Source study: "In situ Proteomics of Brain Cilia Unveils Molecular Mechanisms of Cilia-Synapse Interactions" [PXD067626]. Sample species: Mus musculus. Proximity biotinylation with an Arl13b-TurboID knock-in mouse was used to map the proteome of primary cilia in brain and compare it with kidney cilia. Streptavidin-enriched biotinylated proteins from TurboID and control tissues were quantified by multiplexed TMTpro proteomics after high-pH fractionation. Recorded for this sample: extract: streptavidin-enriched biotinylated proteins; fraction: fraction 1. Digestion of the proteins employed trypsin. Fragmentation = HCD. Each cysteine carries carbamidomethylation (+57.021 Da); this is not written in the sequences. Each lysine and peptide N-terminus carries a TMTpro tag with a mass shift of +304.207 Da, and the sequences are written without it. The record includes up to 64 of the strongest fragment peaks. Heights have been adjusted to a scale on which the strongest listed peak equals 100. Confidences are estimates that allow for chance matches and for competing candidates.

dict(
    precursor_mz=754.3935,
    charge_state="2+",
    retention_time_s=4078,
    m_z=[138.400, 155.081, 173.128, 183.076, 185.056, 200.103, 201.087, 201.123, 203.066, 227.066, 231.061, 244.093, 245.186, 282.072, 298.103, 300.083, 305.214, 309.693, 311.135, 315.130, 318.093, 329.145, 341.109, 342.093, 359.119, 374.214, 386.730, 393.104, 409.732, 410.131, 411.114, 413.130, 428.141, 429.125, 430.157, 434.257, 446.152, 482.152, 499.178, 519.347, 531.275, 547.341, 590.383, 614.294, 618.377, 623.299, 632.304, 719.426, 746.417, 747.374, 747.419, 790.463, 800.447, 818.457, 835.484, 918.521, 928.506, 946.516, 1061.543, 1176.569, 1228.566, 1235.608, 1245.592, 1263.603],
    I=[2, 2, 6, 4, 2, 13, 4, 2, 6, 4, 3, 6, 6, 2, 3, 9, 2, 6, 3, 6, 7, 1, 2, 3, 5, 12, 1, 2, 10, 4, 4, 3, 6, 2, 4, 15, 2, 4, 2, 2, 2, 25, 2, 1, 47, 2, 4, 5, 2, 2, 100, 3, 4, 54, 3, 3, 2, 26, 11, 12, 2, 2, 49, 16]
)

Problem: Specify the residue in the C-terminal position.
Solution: Leucine or isoleucine, i.e. L/I.

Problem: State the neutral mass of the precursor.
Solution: 1506.772 Da, found by subtracting 1.00728 from the m/z and multiplying the difference by 2.

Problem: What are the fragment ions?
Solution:
ion	m/z
y(2) +IL	245.186
b(1) +E	434.257
b(2) +L	547.341
b(3) +A	618.377
b(4) +E	747.419
b(5) +A	818.457
b(6) +Q	946.516
b(7) +D	1061.543
b(8) +D	1176.569
b(9) +S	1263.603
b(5)-H2O	800.447
b(6)-H2O	928.506
b(9)-H2O	1245.592
a(2)	519.347
a(3)	590.383
a(4)	719.426
a(5)	790.463
a(6)	918.521
a(9)	1235.608
int SI-CO	173.128
int AE-H2O	183.076
int DS-H2O	185.056
int AQ	200.103
int AE	201.087
int SI	201.123
int DS	203.066
int DD	231.061
int QD	244.093
int DDS-H2O	300.083
int EAQ-H2O	311.135
int AQD	315.130
int DDS	318.093
int EAQ	329.145
int QDD	359.119
int AQDD	430.157
int QDDS	446.152
tag ion	305.214

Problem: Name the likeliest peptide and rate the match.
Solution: ELAEAQDDSIL - 99%